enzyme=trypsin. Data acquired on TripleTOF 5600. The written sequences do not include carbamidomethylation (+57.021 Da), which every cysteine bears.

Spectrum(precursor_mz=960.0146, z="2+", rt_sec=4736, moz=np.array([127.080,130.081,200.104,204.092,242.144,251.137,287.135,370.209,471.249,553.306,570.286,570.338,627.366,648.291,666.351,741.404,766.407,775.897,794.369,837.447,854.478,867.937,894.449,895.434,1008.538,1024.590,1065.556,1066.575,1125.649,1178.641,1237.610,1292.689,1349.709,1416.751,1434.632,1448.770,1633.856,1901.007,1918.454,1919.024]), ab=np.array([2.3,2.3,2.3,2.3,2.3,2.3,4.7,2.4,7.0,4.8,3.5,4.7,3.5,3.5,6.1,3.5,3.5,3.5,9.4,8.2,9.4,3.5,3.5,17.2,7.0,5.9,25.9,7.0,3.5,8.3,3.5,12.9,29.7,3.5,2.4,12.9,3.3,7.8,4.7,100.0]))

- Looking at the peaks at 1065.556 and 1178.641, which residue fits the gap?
  It works out to 113.085, which fits leucine or isoleucine (L/I) (residue mass 113.084).

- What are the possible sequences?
  1. ALTNAVGNLGITGAYADAVK	99%

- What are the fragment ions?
  666.351 [y6+]; 1008.538 [y10+]; 1065.556 [y11+]; 1178.641 [y12+]; 1292.689 [y13+]; 1349.709 [y14+]; 1448.770 [y15+]; 1633.856 [y17+]; 471.249 [b5+]; 741.404 [b8+]; 854.478 [b9+]; 1024.590 [b11+]; 1416.751 [b15+]; 553.306 [b6-NH3+]; 837.447 [b9-NH3+]; 1919.024 [p+]; 287.135 [internal TNA]